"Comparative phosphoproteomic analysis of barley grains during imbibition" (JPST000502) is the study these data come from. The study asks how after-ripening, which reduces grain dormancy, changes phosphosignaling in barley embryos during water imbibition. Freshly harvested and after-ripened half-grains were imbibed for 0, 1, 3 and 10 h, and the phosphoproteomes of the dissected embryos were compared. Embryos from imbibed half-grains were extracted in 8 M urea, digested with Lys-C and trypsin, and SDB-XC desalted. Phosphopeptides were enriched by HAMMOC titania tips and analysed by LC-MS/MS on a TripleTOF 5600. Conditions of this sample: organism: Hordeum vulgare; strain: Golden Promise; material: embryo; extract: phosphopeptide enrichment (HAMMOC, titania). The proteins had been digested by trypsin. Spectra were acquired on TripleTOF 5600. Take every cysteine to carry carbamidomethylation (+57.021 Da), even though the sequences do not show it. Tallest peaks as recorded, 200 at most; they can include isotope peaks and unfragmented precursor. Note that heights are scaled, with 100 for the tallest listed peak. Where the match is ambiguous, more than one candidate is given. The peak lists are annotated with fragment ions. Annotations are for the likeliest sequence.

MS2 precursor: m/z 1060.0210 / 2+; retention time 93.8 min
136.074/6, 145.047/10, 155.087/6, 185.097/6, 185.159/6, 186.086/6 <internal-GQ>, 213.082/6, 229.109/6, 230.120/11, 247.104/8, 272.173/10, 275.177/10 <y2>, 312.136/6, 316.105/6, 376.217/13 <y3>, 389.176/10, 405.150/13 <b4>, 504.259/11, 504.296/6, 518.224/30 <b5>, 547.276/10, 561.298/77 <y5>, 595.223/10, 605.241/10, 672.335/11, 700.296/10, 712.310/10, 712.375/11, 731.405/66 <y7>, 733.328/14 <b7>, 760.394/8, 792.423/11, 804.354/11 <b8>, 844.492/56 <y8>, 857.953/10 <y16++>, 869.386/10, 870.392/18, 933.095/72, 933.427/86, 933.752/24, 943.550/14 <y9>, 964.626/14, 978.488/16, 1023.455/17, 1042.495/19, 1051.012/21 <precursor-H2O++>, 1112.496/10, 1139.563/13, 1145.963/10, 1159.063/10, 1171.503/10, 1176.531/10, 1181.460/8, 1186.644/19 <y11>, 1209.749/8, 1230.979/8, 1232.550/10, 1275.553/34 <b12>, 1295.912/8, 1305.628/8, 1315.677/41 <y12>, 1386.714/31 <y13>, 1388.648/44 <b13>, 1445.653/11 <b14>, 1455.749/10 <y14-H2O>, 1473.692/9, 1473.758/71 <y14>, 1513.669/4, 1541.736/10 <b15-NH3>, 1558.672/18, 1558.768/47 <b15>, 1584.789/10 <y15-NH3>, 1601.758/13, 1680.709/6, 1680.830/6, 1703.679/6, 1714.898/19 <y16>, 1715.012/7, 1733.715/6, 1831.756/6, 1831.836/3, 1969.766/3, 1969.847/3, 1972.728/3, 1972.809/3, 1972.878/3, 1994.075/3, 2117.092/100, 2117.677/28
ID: DAAM(ox)LQSAENEVLGLGQTQK
How sure: 0.99
Alternative assignments: none found
Modified residues: oxidation on M4; Elemental formula: C87H147N25O34S; Matched intensity: 46%; Bonds covered: 13 of 19; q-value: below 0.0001; Precursor neutral mass: 2118.027 Da